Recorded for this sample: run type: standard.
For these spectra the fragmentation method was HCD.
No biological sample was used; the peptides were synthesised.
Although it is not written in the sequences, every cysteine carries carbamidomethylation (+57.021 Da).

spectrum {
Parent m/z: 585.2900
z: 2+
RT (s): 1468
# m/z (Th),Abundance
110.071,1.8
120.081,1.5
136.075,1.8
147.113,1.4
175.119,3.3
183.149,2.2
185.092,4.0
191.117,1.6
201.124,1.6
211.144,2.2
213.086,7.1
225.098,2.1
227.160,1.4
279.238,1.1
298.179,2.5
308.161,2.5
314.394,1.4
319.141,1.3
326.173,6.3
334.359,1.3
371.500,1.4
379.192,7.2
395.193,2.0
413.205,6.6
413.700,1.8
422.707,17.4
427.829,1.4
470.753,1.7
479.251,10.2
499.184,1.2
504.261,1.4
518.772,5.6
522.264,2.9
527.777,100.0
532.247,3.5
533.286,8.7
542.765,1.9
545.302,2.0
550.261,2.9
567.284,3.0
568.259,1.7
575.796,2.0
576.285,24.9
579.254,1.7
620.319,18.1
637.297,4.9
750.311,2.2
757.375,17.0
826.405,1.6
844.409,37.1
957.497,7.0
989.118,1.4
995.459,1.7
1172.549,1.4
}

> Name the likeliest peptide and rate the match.
- DPISHSGGMLR, probability 0.99

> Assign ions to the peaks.
175.119: y1, 533.286: y5, 620.319: y6, 757.375: y7, 379.192: y7²⁺, 844.409: y8, 422.707: y8²⁺, 957.497: y9, 479.251: y9²⁺, 527.777: y10²⁺, 213.086: b2, 326.173: b3, 413.205: b4, 550.261: b5, 637.297: b6, 995.459: b10, 826.405: y8-H2O, 413.700: y8-H2O²⁺, 518.772: y10-H2O²⁺, 308.161: b3-H2O, 395.193: b4-H2O, 532.247: b5-H2O, 185.092: a2, 298.179: a3, 522.264: a5, 576.285: prec-H2O²⁺, 183.149: int PI-CO, 201.124: int IS, 211.144: int PI, 225.098: int SH, 110.071: H immonium

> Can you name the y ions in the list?
y1, y5, y6, y7, y8, y9 and y10.

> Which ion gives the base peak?
The peak at m/z 527.777 is y10²⁺: the last 10 residues (PISHSGGMLR), charge 2+.

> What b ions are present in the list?
b2, b3, b4, b5, b6 and b10.